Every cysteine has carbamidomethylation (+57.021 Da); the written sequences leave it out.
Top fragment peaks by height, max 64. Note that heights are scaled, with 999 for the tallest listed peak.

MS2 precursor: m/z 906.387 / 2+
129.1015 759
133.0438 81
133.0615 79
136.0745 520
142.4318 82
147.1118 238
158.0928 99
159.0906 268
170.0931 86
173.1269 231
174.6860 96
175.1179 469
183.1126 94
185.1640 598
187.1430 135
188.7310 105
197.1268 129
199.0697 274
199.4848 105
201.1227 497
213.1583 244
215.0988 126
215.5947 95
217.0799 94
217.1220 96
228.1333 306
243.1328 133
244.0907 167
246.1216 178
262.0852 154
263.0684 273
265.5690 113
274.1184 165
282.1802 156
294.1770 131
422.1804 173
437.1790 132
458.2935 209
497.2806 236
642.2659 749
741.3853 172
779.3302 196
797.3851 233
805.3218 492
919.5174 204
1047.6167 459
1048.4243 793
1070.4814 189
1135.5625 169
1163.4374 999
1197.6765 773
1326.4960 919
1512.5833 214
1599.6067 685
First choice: LVSWYDNEYGYSCR
Estimated confidence: 99%
Molecular formula: C81H110N20O26S | Calculated monoisotopic mass: 1810.7621 Da | Intensity explained: 53% | Bonds covered: 9 of 13 | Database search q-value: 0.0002 | Observed mass: 1810.759 Da | Order not fixed by the main ion series: L1-V2, N7-E8, G10-Y11, S12-C13
Identified fragments:
129.1015 759 ?
133.0438 81 C(cam) immonium
133.0615 79 ?
136.0745 520 Y immonium
142.4318 82 ?
147.1118 238 ?
158.0928 99 y1-17
159.0906 268 W immonium
170.0931 86 ?
173.1269 231 ?
174.6860 96 ?
175.1179 469 y1
183.1126 94 ?
185.1640 598 a2
187.1430 135 ?
188.7310 105 ?
197.1268 129 ?
199.0697 274 ?
199.4848 105 ?
201.1227 497 ?
213.1583 244 b2
215.0988 126 ?
215.5947 95 ?
217.0799 94 ?
217.1220 96 ?
228.1333 306 ?
243.1328 133 ?
244.0907 167 int NE
246.1216 178 int SW-28
262.0852 154 ?
263.0684 273 ?
265.5690 113 ?
274.1184 165 int SW
282.1802 156 b3-18
294.1770 131 ?
422.1804 173 y3
437.1790 132 int SWY
458.2935 209 ?
497.2806 236 ?
642.2659 749 y5
741.3853 172 ?
779.3302 196 ?
797.3851 233 ?
805.3218 492 y6
919.5174 204 ?
1047.6167 459 ?
1048.4243 793 y8
1070.4814 189 ?
1135.5625 169 ?
1163.4374 999 y9
1197.6765 773 ?
1326.4960 919 y10
1512.5833 214 y11
1599.6067 685 y12

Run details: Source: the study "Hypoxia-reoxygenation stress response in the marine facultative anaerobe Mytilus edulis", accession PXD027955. The biological source of the sample is Mytilus edulis. Recorded for this sample: material: digestive gland mitochondria; extract: phosphoprotein enrichment; treatment: hypoxia-reoxygenation (10 min anoxia, 15 min reoxygenation). Cleavage enzyme: trypsin. Acquired on Q Exactive.